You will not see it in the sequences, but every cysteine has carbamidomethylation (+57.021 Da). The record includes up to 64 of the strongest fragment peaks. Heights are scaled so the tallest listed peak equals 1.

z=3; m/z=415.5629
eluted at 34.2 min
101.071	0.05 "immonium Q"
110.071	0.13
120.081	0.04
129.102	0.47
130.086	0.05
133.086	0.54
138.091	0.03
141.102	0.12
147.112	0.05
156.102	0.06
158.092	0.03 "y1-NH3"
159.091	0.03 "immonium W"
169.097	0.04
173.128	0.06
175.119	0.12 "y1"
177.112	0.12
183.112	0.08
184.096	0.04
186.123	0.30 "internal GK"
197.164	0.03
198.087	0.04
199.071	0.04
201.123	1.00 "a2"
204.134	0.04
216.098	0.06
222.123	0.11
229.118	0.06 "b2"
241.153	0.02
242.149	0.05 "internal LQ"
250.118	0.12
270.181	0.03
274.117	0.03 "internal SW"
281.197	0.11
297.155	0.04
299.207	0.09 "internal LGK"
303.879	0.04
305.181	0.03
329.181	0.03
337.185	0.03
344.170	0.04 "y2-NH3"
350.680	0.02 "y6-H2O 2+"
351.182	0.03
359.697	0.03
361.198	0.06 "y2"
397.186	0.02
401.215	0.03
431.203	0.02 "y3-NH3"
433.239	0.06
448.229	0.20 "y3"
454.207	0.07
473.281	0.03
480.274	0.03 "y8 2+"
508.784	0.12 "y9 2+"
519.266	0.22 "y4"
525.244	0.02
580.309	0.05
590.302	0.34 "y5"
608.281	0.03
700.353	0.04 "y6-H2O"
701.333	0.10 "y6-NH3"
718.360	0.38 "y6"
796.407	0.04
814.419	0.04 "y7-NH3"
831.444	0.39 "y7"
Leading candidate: DLGKLQAASWR
Estimated confidence: 99%
Bond coverage: 9 of 10
Source protein: Starch-binding domain-containing protein 1 (STBD1, O95210)
Taxon: Homo sapiens
Observed mass: 1243.667 Da

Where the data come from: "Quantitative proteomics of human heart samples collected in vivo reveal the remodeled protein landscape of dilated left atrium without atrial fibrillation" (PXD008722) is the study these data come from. Origin (species): Homo sapiens. Conditions of this sample: material: right atrium biopsy; clinical group: mitral valve regurgitation; fraction: 12. Digestion: trypsin. Instrument used: Q Exactive. Fragmentation used: HCD.